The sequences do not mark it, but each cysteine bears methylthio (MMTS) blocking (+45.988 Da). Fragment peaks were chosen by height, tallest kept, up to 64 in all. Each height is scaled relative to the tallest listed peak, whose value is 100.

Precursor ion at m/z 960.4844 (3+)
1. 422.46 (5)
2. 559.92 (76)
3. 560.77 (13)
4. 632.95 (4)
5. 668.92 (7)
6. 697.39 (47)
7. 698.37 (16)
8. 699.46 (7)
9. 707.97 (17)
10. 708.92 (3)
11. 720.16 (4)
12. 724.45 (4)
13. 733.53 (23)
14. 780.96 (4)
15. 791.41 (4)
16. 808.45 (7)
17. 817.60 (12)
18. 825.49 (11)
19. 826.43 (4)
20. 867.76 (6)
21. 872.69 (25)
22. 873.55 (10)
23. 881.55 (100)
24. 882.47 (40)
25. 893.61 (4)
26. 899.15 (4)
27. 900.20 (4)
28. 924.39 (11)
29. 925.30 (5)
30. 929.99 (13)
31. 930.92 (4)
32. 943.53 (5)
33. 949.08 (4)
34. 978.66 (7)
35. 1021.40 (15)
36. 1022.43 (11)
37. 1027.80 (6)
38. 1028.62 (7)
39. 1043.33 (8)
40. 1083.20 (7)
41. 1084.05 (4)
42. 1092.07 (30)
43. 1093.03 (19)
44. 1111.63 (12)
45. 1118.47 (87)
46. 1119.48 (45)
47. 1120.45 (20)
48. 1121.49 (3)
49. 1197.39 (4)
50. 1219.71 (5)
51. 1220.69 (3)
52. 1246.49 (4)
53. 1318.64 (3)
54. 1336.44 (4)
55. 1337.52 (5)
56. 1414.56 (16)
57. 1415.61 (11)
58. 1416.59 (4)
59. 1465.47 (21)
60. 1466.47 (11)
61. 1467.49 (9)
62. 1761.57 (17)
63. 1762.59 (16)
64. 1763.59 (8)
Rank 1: ALQESEHEKFHEPAQPPVQPPVQTR 99%
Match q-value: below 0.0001; Organism: Bemisia tabaci; Order not fixed by the main ion series: A1-L2, Q3-E4, S5-E6, E8-H11, P13-A14, P20-R25
Peaks accounted for:
1. 422.46 (5) [unknown]
2. 559.92 (76) [y10++]
3. 560.77 (13) [unknown]
4. 632.95 (4) [unknown]
5. 668.92 (7) [b11++]
6. 697.39 (47) [y6+]
7. 698.37 (16) [y6+ M+1]
8. 699.46 (7) [unknown]
9. 707.97 (17) [y13++]
10. 708.92 (3) [unknown]
11. 720.16 (4) [unknown]
12. 724.45 (4) [unknown]
13. 733.53 (23) [b12++]
14. 780.96 (4) [unknown]
15. 791.41 (4) [unknown]
16. 808.45 (7) [unknown]
17. 817.60 (12) [b14++]
18. 825.49 (11) [y7+]
19. 826.43 (4) [y7+ M+1]
20. 867.76 (6) [unknown]
21. 872.69 (25) [b15-H2O++ or b15-NH3++]
22. 873.55 (10) [unknown]
23. 881.55 (100) [b15++]
24. 882.47 (40) [unknown]
25. 893.61 (4) [unknown]
26. 899.15 (4) [y23+++]
27. 900.20 (4) [unknown]
28. 924.39 (11) [y8+]
29. 925.30 (5) [y8+ M+1]
30. 929.99 (13) [b16++]
31. 930.92 (4) [unknown]
32. 943.53 (5) [unknown]
33. 949.08 (4) [unknown]
34. 978.66 (7) [unknown]
35. 1021.40 (15) [y9+]
36. 1022.43 (11) [y9+ M+1]
37. 1027.80 (6) [b18++]
38. 1028.62 (7) [unknown]
39. 1043.33 (8) [y18++]
40. 1083.20 (7) [unknown]
41. 1084.05 (4) [unknown]
42. 1092.07 (30) [b19++]
43. 1093.03 (19) [unknown]
44. 1111.63 (12) [y19++]
45. 1118.47 (87) [y10+]
46. 1119.48 (45) [y10+ M+1]
47. 1120.45 (20) [unknown]
48. 1121.49 (3) [unknown]
49. 1197.39 (4) [unknown]
50. 1219.71 (5) [y21++]
51. 1220.69 (3) [unknown]
52. 1246.49 (4) [y11+]
53. 1318.64 (3) [unknown]
54. 1336.44 (4) [b11+]
55. 1337.52 (5) [unknown]
56. 1414.56 (16) [y13+]
57. 1415.61 (11) [y13+ M+1]
58. 1416.59 (4) [unknown]
59. 1465.47 (21) [b12+]
60. 1466.47 (11) [b12+ M+1]
61. 1467.49 (9) [unknown]
62. 1761.57 (17) [b15+]
63. 1762.59 (16) [b15+ M+1]
64. 1763.59 (8) [unknown]

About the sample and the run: The sample was prepared from Bemisia tabaci. Whole-body proteomes of nine laboratory-reared whitefly populations from two cryptic species (MEAM1 and MED) differing in their ability to transmit Tomato yellow leaf curl virus were compared. The aim was to find insect and bacterial symbiont proteins associated with efficient virus transmission, with three biological and three technical replicates per population. The sample: material: whole adult insects; medium: cotton seedlings. The enzyme used for digestion was trypsin. Instrument of acquisition: LTQ Orbitrap Velos. Fragment masses are of low resolution, good to about 0.5 m/z.